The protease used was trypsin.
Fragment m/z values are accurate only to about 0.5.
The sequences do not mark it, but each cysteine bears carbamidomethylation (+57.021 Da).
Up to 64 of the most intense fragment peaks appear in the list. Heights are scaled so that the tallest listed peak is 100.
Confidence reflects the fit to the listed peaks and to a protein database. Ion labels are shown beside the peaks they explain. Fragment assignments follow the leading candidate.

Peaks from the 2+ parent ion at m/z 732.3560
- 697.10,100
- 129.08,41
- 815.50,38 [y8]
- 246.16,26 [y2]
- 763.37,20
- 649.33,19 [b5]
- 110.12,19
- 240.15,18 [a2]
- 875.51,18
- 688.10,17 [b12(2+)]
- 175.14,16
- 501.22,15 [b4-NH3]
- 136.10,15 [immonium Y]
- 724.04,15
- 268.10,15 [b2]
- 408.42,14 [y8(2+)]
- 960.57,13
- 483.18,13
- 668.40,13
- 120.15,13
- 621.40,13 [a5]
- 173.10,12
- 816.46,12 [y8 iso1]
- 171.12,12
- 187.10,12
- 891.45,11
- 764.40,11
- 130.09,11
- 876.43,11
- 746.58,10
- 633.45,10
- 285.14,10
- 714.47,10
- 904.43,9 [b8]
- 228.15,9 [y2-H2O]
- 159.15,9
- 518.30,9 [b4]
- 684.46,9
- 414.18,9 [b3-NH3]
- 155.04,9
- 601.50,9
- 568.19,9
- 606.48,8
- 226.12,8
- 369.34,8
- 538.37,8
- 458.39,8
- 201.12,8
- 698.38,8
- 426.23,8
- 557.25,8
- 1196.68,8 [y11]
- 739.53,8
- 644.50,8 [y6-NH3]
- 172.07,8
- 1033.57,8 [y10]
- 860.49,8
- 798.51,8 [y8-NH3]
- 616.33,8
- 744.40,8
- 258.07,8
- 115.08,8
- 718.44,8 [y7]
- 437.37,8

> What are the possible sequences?
[-17.0265]-QRYSMPGTLNSRA - 99%